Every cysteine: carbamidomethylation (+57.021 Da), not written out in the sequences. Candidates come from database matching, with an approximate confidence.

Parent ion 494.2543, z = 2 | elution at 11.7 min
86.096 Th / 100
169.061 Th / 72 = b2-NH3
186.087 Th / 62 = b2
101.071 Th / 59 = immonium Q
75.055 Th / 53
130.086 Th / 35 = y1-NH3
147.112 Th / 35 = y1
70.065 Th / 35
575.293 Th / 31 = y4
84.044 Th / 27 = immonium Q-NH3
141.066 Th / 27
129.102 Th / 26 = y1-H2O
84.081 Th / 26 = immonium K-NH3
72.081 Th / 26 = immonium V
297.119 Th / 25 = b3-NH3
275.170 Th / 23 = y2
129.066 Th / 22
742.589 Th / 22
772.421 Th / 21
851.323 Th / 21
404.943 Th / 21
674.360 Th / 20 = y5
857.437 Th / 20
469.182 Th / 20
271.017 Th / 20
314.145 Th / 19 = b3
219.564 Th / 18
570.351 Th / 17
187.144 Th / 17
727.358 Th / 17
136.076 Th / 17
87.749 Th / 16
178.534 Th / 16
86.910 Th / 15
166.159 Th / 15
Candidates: {"GQQVNWQK": "very high, 99%"}
Modifications: none
Chemical formula: C43H66N14O13
Matched intensity: 48%
Order taken from the database: G1-Q2, N5-W6

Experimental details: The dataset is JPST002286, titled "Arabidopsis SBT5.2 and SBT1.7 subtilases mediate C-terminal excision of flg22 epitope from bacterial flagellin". The study sought Arabidopsis apoplastic proteases that cleave bacterial flagellin at the C-terminus of the flg22 epitope. Proteins secreted into submerged culture medium were separated by native two-dimensional electrophoresis, active gel pieces were found with a fluorescence-quenching substrate and identified by in-gel digestion proteomics. Flagellin digests made with medium from wild-type and subtilase mutant plants were compared, and the leaf apoplast proteome was compared with the submerged culture medium proteome. Sample conditions: organism: Arabidopsis thaliana; strain: Columbia; material: native 2D gel piece of submerged culture medium; genotype: wild type; medium: B5 liquid medium with 1% sucrose; extract: in-gel Lys-C/trypsin digest. Protein cleavage by trypsin. Data were collected with HCD fragmentation on Q Exactive.